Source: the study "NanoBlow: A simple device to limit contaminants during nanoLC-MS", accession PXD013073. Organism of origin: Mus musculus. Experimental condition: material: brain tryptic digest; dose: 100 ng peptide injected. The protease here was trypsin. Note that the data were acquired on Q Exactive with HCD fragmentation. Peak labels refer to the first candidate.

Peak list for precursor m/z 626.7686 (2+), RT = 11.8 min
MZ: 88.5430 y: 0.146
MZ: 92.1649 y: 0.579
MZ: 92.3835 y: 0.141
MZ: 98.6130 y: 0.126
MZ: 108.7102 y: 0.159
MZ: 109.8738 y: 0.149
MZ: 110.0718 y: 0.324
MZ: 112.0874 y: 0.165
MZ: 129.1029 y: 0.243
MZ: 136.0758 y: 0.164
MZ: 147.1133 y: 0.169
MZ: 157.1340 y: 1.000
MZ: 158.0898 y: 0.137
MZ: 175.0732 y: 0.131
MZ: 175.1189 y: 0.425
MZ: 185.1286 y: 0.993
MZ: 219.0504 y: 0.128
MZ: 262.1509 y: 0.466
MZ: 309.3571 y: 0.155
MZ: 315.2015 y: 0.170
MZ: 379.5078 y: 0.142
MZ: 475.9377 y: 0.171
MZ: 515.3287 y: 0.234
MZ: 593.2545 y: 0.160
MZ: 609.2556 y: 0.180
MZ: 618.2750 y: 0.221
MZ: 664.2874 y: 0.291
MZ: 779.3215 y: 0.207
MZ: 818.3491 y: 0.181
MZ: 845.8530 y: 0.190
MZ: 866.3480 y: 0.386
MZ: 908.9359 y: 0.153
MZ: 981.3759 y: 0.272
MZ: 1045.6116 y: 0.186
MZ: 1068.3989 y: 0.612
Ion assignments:
y1 +R	175.1189
y2 +S	262.1509
y5 +ESD	593.2545
y6 +A	664.2874
y7 +D	779.3215
y8 +S	866.3480
y9 +D	981.3759
y10 +S	1068.3989
b2 +LA	185.1286
y1-NH3	158.0898
a2	157.1340
R-NH3 immonium	112.0874
Proposed peptide: LASDSDAESDSR
Confidence: confident
Modifications: none | Molecular formula: C47H77N15O25 | Calculated mass: 1251.5215 Da | Precursor error: +0.9 ppm | Intensity explained: 54% | Backbone bonds with an ion: 8 of 11 | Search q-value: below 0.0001 | Taxon: Mus musculus